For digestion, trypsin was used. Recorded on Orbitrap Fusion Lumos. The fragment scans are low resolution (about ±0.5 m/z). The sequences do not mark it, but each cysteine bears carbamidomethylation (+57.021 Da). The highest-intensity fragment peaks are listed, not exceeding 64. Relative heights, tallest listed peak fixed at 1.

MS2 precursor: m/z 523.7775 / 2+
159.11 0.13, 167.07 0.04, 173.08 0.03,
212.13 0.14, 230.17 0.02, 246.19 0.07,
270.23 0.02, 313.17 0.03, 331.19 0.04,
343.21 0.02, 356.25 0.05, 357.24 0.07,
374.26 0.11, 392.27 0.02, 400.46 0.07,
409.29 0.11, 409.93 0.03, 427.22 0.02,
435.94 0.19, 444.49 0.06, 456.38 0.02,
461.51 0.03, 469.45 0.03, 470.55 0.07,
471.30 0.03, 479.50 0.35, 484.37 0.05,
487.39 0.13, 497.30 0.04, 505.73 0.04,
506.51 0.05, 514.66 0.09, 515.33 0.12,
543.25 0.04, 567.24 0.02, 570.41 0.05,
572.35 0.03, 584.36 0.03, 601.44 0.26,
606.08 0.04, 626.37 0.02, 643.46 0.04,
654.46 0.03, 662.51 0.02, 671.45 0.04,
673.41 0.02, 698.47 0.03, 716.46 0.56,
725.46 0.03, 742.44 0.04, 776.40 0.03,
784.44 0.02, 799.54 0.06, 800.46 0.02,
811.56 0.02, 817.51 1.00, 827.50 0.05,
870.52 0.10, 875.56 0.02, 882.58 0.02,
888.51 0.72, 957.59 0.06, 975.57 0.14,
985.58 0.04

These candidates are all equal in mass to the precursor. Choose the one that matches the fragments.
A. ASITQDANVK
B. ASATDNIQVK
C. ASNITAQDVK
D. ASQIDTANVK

B

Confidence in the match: 99%
What each peak is: 246.19 (y2), 374.26 (y3), 487.39 (y4), 601.44 (y5), 716.46 (y6), 817.51 (y7), 409.29 (y7^2), 888.51 (y8), 975.57 (y9), 159.11 (b2), 230.17 (b3), 331.19 (b4), 673.41 (b7), 356.25 (y3-H2O), 357.24 (y3-NH3), 469.45 (y4-H2O), 584.36 (y5-NH3), 698.47 (y6-H2O), 799.54 (y7-H2O), 870.52 (y8-H2O), 435.94 (y8-H2O^2), 957.59 (y9-H2O), 479.50 (y9-H2O^2), 212.13 (b3-H2O), 313.17 (b4-H2O), 543.25 (b6-NH3), 784.44 (b8-NH3), 882.58 (b9-H2O), 514.66 (parent-H2O^2)